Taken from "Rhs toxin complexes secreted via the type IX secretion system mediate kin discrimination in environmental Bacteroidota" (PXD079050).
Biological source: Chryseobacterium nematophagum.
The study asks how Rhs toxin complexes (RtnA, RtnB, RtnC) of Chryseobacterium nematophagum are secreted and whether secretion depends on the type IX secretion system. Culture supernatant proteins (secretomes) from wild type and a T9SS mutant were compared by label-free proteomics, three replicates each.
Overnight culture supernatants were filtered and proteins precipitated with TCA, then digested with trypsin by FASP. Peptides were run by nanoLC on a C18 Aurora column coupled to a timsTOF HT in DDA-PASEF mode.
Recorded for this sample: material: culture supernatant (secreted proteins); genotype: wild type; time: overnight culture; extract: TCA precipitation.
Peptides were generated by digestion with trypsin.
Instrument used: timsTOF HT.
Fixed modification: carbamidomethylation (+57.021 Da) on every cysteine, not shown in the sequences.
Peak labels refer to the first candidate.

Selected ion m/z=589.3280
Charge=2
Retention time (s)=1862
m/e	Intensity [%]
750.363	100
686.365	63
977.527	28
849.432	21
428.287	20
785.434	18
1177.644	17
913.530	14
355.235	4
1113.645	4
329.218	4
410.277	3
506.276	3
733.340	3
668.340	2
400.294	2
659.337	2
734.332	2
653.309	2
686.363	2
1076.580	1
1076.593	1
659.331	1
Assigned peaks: 849.432 [y7]; 977.527 [y8 +K]; 329.218 [b3 +ISK]; 1177.644 [parent]
Proposed sequence: ISKISEEFPK
Chance of being right: 60%
Next best: none close
Observed mass: 1176.641 Da